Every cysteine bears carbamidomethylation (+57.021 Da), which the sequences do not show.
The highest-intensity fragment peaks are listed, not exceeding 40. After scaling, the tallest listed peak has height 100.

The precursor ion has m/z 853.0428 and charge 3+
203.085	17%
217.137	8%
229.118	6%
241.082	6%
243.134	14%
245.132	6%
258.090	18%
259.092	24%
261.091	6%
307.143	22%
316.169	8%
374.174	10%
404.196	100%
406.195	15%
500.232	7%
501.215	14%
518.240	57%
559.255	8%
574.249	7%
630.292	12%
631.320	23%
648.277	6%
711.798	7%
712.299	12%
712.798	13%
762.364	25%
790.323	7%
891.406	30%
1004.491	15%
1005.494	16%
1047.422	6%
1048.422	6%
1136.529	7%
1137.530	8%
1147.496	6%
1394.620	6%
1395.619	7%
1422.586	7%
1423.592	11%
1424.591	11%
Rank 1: AMIDQACSSTVEEMLEMLNPCK
ID confidence: very strong, 99%
Mods: only the fixed ones | Elemental formula: C103H173N27O38S5 | Mass error: +1.1 ppm | Matched intensity: 84% | Bond coverage: 13 of 21 | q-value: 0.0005 | From protein: Uncharacterized protein (PSYICH_LOCUS2983, A0A9P0CMK9) | Location: 129-150 | Organism: Psylliodes chrysocephalus | Precursor neutral mass: 2556.107 Da | Termini: one end was not made by the enzyme
Identified fragments:
b2 203.085
MI-CO internal 217.137
ID internal 229.118
EE-H2O internal 241.082
LE internal 243.134
MI internal 245.132
PC internal 258.090
EE internal 259.092
EM internal 261.091
y2 307.143
b3 316.169
EML internal 374.174
y3 404.196
y4-H2O 500.232
y4-NH3 501.215
y4 518.240
b5 559.255
b6 630.292
y5 631.320
y6 762.364
b7 790.323
y7 891.406
y8 1004.491
y8 M+1 1005.494
b10-H2O 1047.422
b10-H2O M+1 1048.422
b13 1422.586
b13 M+1 1423.592
b13 M+2 1424.591

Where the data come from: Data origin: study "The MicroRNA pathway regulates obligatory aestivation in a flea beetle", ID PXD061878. In terms of species, the sample is from Psylliodes chrysocephalus. Cleaved with trypsin. These are HCD spectra acquired on Q Exactive.